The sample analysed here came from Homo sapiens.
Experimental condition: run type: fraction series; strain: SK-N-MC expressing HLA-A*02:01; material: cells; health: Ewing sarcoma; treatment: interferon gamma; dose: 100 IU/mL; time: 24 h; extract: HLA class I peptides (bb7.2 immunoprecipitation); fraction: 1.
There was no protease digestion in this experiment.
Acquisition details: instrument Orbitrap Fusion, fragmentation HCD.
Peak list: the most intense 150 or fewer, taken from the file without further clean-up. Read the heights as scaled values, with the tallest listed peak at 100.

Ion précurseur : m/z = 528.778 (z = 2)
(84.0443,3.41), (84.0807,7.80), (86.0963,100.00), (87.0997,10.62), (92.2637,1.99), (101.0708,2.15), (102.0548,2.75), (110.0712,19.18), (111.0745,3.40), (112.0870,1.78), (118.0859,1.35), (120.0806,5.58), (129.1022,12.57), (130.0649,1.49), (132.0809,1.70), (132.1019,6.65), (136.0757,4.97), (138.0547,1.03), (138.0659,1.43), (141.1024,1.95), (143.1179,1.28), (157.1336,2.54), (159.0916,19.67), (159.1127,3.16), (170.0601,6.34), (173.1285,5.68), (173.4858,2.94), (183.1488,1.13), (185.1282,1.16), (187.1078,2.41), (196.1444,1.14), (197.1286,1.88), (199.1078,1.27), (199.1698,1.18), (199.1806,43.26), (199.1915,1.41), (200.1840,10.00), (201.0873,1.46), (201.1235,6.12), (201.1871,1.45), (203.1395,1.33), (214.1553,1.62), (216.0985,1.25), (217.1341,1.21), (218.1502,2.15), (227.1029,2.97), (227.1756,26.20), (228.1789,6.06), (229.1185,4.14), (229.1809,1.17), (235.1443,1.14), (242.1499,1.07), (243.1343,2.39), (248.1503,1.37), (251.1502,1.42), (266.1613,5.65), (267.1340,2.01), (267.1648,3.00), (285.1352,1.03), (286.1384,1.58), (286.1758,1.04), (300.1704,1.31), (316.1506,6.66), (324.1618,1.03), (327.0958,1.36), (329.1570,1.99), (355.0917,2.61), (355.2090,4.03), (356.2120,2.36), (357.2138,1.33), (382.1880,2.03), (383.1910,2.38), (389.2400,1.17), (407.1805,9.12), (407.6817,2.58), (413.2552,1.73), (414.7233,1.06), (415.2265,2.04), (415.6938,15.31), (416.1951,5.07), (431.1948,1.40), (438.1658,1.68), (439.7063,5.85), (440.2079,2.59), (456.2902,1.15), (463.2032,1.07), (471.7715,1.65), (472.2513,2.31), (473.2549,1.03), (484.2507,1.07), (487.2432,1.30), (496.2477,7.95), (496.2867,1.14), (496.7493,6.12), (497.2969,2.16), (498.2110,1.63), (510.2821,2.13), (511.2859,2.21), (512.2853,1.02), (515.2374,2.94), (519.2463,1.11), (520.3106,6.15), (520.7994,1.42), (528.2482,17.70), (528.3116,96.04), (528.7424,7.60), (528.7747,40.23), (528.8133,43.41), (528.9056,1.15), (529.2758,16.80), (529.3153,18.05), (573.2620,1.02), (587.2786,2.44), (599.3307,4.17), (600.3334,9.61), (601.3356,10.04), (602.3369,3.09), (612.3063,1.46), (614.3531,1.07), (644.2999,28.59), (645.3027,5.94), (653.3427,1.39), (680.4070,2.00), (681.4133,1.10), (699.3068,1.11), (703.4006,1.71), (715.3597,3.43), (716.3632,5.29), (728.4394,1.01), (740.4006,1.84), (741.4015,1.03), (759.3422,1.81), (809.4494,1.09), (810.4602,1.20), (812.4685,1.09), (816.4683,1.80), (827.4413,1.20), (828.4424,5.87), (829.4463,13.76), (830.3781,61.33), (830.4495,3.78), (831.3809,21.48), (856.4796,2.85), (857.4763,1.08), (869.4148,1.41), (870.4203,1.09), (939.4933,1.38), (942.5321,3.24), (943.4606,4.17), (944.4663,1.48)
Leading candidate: LLWGDRPEA (99%)
PTMs: none; Precursor neutral mass: 1055.541 Da; Order taken from the database: P7-E8
Peak annotations: y3 = 316.1506, y4 = 472.2513, y5 = 587.2786, y6 = 644.2999, y7 = 830.3781, y7^2+ = 415.6938, y8 = 943.4606, b2 = 227.1756, b3 = 413.2552, b8^2+ = 484.2507, y2-H2O = 201.0873, y5-H2O^2+ = 285.1352, y7-NH3^2+ = 407.1805, a2 = 199.1806, p^2+ = 528.7747, int. PE-CO = 199.1078, int. PE = 227.1029, int. LW = 300.1704, int. GDR = 329.1570, int. WGDR = 515.2374, immonium E-H2O = 84.0443, immonium L/I = 86.0963, immonium E = 102.0548, immonium R-NH3 = 112.0870, immonium W = 159.0916, immonium L/I isotope = 87.0997, a2 isotope = 200.1840, a2 2nd isotope = 201.1871, b2 isotope = 228.1789, b2 2nd isotope = 229.1809, y7-NH3^2+ isotope = 407.6817, y7^2+ isotope = 416.1951, y4 isotope = 473.2549, p^2+ isotope = 529.2758, y6 isotope = 645.3027, y7 isotope = 831.3809, y8 isotope = 944.4663